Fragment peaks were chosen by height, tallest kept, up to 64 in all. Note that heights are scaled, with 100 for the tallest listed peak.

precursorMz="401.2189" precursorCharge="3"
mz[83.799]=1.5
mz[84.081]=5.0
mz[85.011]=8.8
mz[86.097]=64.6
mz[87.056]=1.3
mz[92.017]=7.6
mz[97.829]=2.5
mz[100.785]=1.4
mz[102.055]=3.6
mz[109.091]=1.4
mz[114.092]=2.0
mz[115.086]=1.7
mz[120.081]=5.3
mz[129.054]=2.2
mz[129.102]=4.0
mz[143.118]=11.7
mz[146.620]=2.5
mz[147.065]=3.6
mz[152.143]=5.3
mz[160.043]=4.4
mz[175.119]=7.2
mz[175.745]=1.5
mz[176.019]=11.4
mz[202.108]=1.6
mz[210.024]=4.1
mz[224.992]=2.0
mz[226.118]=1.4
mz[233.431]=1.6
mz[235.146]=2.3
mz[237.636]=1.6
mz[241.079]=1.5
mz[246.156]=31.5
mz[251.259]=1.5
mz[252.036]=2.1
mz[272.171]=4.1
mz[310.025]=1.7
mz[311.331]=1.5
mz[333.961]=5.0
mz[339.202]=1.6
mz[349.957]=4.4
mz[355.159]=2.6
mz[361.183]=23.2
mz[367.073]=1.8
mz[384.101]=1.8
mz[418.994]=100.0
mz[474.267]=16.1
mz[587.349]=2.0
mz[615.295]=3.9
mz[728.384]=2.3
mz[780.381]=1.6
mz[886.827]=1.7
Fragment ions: 175.119 -> y1 +R, 246.156 -> y2 +A, 361.183 -> y3 +D, 474.267 -> y4 +I, 237.636 -> y4^2, 587.349 -> y5 +I, 615.295 -> b5, 728.384 -> b6 +I, 226.118 -> b2-H2O, 339.202 -> b3-H2O, 84.081 -> imm. K-NH3, 86.097 -> imm. L/I, 102.055 -> imm. E
Putative peptide: DKIEEIIDAR
Certainty: 99%
Molecular formula: C51H88N14O19 | Explained intensity: 42% | Cleavages seen: 5 of 9 | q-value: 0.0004 | Observed mass: 1200.635 Da | Order not shown by the fragments: D1-E5

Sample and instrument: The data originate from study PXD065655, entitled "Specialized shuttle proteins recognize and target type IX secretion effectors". Taxon: Flavobacterium johnsoniae. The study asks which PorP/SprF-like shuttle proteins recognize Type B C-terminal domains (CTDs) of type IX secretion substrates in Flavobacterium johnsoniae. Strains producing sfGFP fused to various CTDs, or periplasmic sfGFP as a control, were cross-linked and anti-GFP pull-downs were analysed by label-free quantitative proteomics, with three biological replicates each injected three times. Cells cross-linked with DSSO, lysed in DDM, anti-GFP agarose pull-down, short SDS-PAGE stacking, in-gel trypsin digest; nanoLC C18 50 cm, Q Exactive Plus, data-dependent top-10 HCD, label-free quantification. Sample conditions: strain: CJ1827 (streptomycin-resistant derivative of ATCC 17061); material: cell lysate; medium: Casitone Yeast Extract (CYE); extract: anti-GFP co-immunoprecipitation after DSSO cross-linking. Cleavage enzyme: trypsin. Source instrument: Q Exactive Plus. Processing: isotope clusters collapsed and converted to charge 1; other peaks left as measured.